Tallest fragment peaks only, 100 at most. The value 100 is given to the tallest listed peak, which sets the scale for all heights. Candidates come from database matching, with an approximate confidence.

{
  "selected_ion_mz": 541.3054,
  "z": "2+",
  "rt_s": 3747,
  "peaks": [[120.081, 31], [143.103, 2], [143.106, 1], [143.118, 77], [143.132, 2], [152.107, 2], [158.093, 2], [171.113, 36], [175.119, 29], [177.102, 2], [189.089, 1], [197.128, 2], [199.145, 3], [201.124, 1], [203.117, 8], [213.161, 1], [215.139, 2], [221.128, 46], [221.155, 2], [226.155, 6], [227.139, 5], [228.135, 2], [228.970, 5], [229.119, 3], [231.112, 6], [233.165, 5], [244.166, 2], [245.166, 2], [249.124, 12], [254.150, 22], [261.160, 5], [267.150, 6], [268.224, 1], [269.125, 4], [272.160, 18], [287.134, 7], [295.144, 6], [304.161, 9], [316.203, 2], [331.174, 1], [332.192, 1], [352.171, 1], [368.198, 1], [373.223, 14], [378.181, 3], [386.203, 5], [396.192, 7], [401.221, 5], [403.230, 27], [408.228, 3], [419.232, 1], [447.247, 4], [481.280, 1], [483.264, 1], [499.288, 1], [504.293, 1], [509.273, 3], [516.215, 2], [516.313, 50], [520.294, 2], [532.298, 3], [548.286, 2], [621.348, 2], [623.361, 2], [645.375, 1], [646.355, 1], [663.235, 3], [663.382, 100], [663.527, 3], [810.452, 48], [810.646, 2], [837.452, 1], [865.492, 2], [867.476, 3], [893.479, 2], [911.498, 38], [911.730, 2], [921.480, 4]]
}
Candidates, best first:
1) GLTFFIVER - 0.99
Modified residues: none
Theoretical neutral mass: 1080.5968 Da
Precursor mass error: -0.5 ppm
Bonds covered: 7 of 8
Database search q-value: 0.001
Observed mass: 1080.596 Da
Residues whose order the peaks leave open: G1-L2
Fragment ions: y5+ at 663.382; a2+ at 143.118; y4+ at 516.313; y6+ at 810.452; int TF-CO at 221.128; y7+ at 911.498; b2+ at 171.113; imm F at 120.081; y1+ at 175.119; y3+ at 403.230; b3-H2O+ at 254.150; b3+ at 272.160; int TF at 249.124; y2+ at 304.161; y2-NH3+ at 287.134; int TFF at 396.192; int FF at 295.144; int FF-CO at 267.150; int TF-H2O at 231.112; y3-NH3+ at 386.203; int FI-CO at 233.165; b4-H2O+ at 401.221; int FI at 261.160; y7-H2O++ at 447.247; int VE at 229.119; int FFI at 408.228; int LTFF at 509.273; p-H2O++ at 532.298; int TFF-H2O at 378.181; int LT at 215.139; y7-H2O+ at 893.479; y1-NH3+ at 158.093; int LT-H2O at 197.128; b5-H2O+ at 548.286; a3+ at 244.166; y5++ at 332.192; y5-NH3+ at 646.355; b4+ at 419.232; y4-NH3+ at 499.288; int IV at 213.161; int VE-CO at 201.124; y5-H2O+ at 645.375

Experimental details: Protein cleavage by trypsin. Instrument and fragmentation method: Orbitrap Exploris 480, HCD.